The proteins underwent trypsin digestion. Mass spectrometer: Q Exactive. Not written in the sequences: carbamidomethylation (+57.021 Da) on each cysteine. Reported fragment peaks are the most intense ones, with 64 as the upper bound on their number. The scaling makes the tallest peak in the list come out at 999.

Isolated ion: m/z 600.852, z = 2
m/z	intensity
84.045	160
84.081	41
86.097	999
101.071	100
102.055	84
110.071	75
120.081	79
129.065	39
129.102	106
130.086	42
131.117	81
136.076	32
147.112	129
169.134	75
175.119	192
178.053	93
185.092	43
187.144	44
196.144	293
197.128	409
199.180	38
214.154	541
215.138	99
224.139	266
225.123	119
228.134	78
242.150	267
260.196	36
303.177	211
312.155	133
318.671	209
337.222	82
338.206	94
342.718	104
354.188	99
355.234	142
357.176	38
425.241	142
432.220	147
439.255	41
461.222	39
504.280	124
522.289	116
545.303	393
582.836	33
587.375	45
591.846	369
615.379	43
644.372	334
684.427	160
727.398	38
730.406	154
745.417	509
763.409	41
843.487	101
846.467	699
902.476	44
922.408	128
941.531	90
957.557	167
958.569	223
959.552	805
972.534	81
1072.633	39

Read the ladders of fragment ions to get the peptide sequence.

Precursor: m/z 600.852; charge: 2+; neutral mass: 1199.689 Da.

y ions in order from the C-terminus, measured from water plus a proton (19.018):
y1 175.119: +156.101 = R
y? 303.177: +128.058 = a mass that would fit Q, or A + G
y? 432.220: +129.043 = E
y? 545.303: +113.083 = L/I
y? 644.372: +99.069 = V
y? 745.417: +101.045 = T
y? 846.467: +101.050 = T
y? 959.552: +113.085 = L/I
y? 1072.633: +113.081 = L/I
From the last y ion to the intact peptide (MH+): 128.06 = Q

b ions: N-terminus first, starting mass one proton (1.007):
b2 242.150: +241.143 = a mass that would fit L/I + Q
b3 355.234: +113.084 = L/I

That gives QLLTTVLE[128.058]R; these steps do not settle the rest. Each L may be isoleucine.

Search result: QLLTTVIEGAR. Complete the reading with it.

The gap of 128.058 is GA, calculated 128.059.
Whole peptide: calculated 1199.687 Da, measured 1199.689.

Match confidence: 0.99
What each peak is: y1 at 175.119 | y3 at 303.177 | y4 at 432.220 | y5 at 545.303 | y6 at 644.372 | y7 at 745.417 | y8 at 846.467 | y9 at 959.552 | y10 at 1072.633 | b2 at 242.150 | b3 at 355.234 | b2-H2O at 224.139 | b2-NH3 at 225.123 | b3-H2O at 337.222 | b3-NH3 at 338.206 | b4-NH3 at 439.255 | a1 at 101.071 | a2 at 214.154 | precursor-H2O^2 at 591.846 | int GA at 129.065 | int LT-CO at 187.144 | int LT-H2O at 197.128 | int LT at 215.138 | immonium E-H2O at 84.045 | immonium L/I at 86.097 | immonium E at 102.055